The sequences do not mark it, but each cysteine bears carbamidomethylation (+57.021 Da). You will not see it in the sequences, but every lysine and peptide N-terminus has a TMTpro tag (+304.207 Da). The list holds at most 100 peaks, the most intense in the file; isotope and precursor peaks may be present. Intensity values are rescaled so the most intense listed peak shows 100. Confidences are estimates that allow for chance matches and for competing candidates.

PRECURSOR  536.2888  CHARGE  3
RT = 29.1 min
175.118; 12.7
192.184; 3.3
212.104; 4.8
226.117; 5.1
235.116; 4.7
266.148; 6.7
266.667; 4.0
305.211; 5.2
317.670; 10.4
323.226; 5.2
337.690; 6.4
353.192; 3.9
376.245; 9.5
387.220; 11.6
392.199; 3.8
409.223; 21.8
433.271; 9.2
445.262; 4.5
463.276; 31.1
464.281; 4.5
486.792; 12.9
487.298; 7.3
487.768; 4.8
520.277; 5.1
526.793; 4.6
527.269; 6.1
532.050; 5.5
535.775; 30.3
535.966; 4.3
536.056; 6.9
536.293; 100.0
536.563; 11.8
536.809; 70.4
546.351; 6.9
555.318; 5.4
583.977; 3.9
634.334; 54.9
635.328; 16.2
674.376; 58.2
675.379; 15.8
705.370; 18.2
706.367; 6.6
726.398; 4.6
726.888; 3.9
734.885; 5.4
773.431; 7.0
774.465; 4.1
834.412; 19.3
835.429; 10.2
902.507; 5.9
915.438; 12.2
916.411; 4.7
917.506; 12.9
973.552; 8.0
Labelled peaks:
  175.118 y1
  226.117 int. PQ
  235.116 int. PH
  305.211 intact tag
  317.670 y5++
  353.192 y6++
  376.245 b1
  392.199 y3-NH3
  409.223 y3
  445.262 b2-H2O
  463.276 b2
  464.281 b2 iso1
  634.334 y5
  674.376 b4
  675.379 b4 iso1
  705.370 y6
  773.431 b5
  834.412 y7
  902.507 b6
Candidate: ASPNVEAPQPHR (firm, 99%)
PTMs: only the fixed ones
Theoretical neutral mass: 1605.8548 Da
Intensity explained: 41%
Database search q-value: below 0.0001
Stretches of unproven order: P3-N4, P8-Q9, P10-H11

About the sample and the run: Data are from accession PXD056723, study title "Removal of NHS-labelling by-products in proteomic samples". Organisms in this study: Homo sapiens and Bos taurus. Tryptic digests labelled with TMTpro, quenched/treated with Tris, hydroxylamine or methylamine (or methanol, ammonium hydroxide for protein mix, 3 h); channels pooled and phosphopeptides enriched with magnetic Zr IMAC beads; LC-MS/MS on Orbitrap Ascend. The sample: strain: Expi293; material: cell line tryptic peptides; treatment: Tris quench. Peptides were produced with trypsin as the protease. Recorded with HCD fragmentation (instrument: Orbitrap Ascend).